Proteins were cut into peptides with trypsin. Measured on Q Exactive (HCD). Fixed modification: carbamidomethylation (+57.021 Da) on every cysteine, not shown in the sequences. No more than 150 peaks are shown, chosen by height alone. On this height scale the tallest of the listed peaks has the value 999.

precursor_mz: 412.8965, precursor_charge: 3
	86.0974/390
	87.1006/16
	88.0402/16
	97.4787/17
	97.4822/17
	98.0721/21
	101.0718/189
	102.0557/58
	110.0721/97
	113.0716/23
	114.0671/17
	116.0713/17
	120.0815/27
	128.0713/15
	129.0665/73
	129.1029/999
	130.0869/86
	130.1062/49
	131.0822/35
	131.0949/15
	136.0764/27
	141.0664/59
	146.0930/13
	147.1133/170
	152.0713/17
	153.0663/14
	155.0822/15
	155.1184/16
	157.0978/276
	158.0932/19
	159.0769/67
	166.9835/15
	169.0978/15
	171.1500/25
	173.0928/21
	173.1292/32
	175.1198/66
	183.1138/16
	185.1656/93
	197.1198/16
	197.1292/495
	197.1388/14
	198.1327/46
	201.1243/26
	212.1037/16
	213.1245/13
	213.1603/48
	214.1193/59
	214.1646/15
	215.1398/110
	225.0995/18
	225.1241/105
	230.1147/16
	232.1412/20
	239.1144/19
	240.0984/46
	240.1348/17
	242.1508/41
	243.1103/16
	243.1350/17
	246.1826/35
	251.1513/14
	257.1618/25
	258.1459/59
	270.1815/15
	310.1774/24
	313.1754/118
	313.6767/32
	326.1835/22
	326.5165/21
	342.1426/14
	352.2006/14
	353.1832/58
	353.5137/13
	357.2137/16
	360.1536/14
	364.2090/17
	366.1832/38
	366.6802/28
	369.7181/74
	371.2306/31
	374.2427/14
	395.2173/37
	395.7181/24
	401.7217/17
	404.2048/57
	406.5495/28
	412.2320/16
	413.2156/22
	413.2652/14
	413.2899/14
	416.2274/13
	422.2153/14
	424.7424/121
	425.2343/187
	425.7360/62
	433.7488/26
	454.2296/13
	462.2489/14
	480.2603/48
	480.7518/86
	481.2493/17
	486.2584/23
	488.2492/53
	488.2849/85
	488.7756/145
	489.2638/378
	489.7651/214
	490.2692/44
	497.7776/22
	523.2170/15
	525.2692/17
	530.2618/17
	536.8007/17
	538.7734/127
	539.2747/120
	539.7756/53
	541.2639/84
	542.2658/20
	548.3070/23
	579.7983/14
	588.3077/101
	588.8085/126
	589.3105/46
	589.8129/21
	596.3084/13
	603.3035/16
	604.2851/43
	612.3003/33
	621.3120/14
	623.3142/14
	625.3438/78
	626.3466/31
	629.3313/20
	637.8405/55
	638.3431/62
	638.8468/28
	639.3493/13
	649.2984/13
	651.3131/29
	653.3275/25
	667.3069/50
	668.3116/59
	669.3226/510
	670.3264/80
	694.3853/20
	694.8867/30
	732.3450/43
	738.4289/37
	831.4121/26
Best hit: ELQQLHNQVK (0.99)
Modifications: none | Formula: C53H89N17O17 | Share of listed intensity explained: 42% | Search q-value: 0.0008 | Order not shown by the fragments: E1-L2
Annotation: 86.10 imm L/I, 87.10 imm L/I 13C, 101.07 imm Q, 102.06 a1, 110.07 imm H, 129.10 y1-18, 130.09 y1-17, 130.11 y1-18 13C, 147.11 y1, 215.14 a2, 225.12 b2-18, 243.14 b2, 246.18 y2, 313.18 y5^2, 313.68 y5^2 13C, 353.18 b3-18, 357.21 y3-17, 369.72 y6^2, 374.24 y3, 425.23 y7-17^2, 425.74 y7-17^2 13C, 433.75 y7^2, 488.28 y4, 489.26 y8-17^2, 489.77 y8-17^2 13C, 490.27 y8-17^2 13C2, 497.78 y8^2, 625.34 y5, 626.35 y5 13C, 738.43 y6